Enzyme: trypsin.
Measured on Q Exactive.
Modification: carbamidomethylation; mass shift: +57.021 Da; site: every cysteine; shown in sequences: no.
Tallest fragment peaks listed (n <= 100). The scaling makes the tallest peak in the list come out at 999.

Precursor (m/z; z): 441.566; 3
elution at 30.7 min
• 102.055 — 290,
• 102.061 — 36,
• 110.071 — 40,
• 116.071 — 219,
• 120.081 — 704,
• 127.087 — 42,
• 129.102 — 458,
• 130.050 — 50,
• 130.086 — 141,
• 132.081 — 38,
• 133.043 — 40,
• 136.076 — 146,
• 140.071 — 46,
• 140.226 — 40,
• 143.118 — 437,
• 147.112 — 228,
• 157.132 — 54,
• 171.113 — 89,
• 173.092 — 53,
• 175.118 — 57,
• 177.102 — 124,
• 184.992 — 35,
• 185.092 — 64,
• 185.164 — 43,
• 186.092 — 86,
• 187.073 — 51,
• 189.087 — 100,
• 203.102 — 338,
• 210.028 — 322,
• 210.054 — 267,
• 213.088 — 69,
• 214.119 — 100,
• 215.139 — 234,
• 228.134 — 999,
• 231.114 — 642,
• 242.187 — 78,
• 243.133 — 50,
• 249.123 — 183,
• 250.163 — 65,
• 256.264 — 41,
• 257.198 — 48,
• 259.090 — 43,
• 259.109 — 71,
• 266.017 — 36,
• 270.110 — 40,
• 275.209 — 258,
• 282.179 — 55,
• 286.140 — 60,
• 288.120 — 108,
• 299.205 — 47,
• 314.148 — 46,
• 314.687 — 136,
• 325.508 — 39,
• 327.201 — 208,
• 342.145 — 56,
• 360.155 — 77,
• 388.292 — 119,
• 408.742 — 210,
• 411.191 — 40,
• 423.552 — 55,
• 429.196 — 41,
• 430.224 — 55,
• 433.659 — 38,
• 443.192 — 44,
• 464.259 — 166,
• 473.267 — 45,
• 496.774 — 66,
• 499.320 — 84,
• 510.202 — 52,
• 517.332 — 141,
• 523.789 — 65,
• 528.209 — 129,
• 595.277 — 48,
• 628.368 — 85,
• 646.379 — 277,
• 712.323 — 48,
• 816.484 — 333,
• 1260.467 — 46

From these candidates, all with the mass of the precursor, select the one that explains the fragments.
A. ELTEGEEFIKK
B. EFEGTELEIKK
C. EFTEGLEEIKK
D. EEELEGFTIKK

C
Match counts for b and y ions: 4 for A, 5 for B, 9 for C and 4 for D.

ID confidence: 0.99
Explained peaks: 102.06 is a1; 120.08 is F immonium; 129.10 is y1-H2O; 130.09 is y1-NH3; 147.11 is y1; 249.12 is a2; 250.16 is y4-H2O 2+; 257.20 is y2-H2O; 259.11 is b2-H2O; 270.11 is int(TEG-H2O); 275.21 is y2; 288.12 is int(TEG); 314.69 is y5-H2O 2+; 360.16 is b3-H2O; 388.29 is y3; 408.74 is y7 2+; 429.20 is int(EGLE); 464.26 is y8-H2O 2+; 473.27 is y8 2+; 499.32 is y4-H2O; 517.33 is y4; 523.79 is y9 2+; 628.37 is y5-H2O; 646.38 is y5; 816.48 is y7